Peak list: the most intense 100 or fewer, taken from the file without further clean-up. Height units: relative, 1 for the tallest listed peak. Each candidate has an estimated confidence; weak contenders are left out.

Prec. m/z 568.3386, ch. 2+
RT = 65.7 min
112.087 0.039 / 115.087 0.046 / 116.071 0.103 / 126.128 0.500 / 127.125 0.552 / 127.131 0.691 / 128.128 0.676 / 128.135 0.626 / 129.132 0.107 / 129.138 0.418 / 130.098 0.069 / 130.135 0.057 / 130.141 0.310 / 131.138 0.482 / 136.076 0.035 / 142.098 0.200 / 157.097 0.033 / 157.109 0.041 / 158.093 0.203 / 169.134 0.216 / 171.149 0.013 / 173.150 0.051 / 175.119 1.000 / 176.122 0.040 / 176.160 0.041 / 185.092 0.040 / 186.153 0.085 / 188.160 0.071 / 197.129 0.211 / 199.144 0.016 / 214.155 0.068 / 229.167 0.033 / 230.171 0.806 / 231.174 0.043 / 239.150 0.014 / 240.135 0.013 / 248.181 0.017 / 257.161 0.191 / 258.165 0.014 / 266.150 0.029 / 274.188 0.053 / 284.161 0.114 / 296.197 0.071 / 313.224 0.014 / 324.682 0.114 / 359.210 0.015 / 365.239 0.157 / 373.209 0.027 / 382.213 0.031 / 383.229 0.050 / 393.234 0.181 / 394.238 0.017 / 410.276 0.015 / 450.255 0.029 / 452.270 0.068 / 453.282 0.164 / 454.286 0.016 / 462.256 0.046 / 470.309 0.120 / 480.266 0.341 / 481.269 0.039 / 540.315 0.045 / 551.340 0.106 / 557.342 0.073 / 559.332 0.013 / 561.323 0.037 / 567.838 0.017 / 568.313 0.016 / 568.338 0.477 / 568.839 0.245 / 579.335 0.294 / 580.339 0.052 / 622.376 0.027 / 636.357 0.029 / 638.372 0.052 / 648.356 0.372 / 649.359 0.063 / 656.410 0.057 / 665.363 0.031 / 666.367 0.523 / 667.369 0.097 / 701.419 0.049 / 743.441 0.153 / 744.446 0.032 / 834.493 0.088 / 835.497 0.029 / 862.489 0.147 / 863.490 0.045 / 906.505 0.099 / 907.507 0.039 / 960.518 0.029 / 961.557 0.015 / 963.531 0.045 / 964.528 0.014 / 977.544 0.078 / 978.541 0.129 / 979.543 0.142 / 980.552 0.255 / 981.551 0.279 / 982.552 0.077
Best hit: [TMT6plex]-YSVSPVVR
Probability correct: 99%
Modified residues: a TMT 6/10/11-plex tag on the N-terminus | Calculated monoisotopic mass: 1134.6600 Da | Matched intensity: 83% | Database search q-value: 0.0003 | Measured neutral mass: 1134.663 Da
Interpreted peaks: immonium R-NH3 112.087, reporter 126.128, reporter 127.125, reporter 127.131, reporter 128.128, reporter 128.135, reporter 129.132, reporter 129.138, reporter 130.135, reporter 130.141, reporter 131.138, immonium Y 136.076, SP-CO internal 157.097, y(1)-H2O 157.109, y(1)-NH3 158.093, PV-CO internal 169.134, VV-CO internal 171.149, y(1) 175.119, y(1) iso1 176.122, SP internal 185.092, PV internal 197.129, VV internal 199.144, tag ion 230.171, tag ion iso1 231.174, y(2)-NH3 257.161, y(2)-NH3 iso1 258.165, VSP-H2O internal 266.150, y(2) 274.188, VSP internal 284.161, PVV internal 296.197, a(1) 365.239, VSPV internal 383.229, b(1) 393.234, b(1) iso1 394.238, a(2) 452.270, y(4)-NH3 453.282, y(4)-NH3 iso1 454.286, b(2)-H2O 462.256, y(4) 470.309, b(2) 480.266, b(2) iso1 481.269, y(5)-NH3 540.315, a(3) 551.340, y(5) 557.342, precursor-H2O^2 559.332, b(3)-H2O 561.323, precursor^2 568.338, precursor^2 iso1 568.839, b(3) 579.335, b(3) iso1 580.339, a(4) 638.372, b(4)-H2O 648.356, b(4)-H2O iso1 649.359, y(6) 656.410, b(4) 666.367, b(4) iso1 667.369, y(7) 743.441, y(7) iso1 744.446, a(6) 834.493, a(6) iso1 835.497, b(6) 862.489, b(6) iso1 863.490, b(7) 961.557

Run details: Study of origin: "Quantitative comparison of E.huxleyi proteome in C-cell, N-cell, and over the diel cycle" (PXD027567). The biological source of the sample is Emiliania huxleyi. Cells sonicated in SDS buffer, FASP/on-filter tryptic digest, TMT labelling, C18 desalting; nanoLC (EASY-nLC 1000, C18, 4 h gradient) on Q Exactive HF. The proteins had been digested by trypsin. Fragment spectra were generated by HCD and measured on Q Exactive HF.